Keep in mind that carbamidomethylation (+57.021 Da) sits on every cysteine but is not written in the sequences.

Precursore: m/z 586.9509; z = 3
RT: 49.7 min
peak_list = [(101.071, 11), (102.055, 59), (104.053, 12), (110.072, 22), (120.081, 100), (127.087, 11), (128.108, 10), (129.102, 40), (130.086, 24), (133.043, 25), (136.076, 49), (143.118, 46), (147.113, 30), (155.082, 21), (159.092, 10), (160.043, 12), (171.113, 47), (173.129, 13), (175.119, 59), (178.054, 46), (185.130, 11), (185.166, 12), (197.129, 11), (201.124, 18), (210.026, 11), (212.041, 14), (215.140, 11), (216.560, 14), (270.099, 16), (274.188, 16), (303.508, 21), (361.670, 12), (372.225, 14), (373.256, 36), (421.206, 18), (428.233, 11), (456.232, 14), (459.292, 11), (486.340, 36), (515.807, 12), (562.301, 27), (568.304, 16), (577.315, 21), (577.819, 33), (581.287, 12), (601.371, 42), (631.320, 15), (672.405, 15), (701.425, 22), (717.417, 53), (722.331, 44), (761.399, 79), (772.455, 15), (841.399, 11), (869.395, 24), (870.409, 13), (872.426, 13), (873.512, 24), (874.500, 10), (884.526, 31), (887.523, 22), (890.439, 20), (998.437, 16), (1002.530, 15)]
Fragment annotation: {"120.081": "Imm-F", "761.399": "y6", "102.055": "Imm-E", "175.119": "y1", "136.076": "Imm-Y", "722.331": "b5", "601.371": "y5", "486.340": "y4", "373.256": "y3", "562.301": "b4", "133.043": "Imm-C(cam)", "869.395": "b6", "890.439": "y7", "998.437": "b7", "274.188": "y2", "872.426": "y7-H2O", "361.670": "b5++", "841.399": "a6"}
Plausible peptides:
  YRIECFECDIVVR (0.99)
Modifications: only the fixed ones; Formula: C76H119N21O23S2; Calculated mass: 1757.8229 Da; Precursor error: +4.5 ppm; Share of listed intensity explained: 43%; Bond coverage: 9 of 12; From protein: Uncharacterized protein (KB449_21705, A0ABT6TL46); Protein positions: 5-17; Observed mass: 1757.831 Da; Order taken from the database: Y1-E4

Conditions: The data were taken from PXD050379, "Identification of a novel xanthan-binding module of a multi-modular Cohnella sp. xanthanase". The analysed material came from Cohnella sp. Sample details: strain: 56 VKM B-36720; genome: JAZDQE000000000; material: culture supernatant (secretome); extract: in-gel tryptic digest. The peptides result from digestion with trypsin. Acquired on Q Exactive HF with HCD.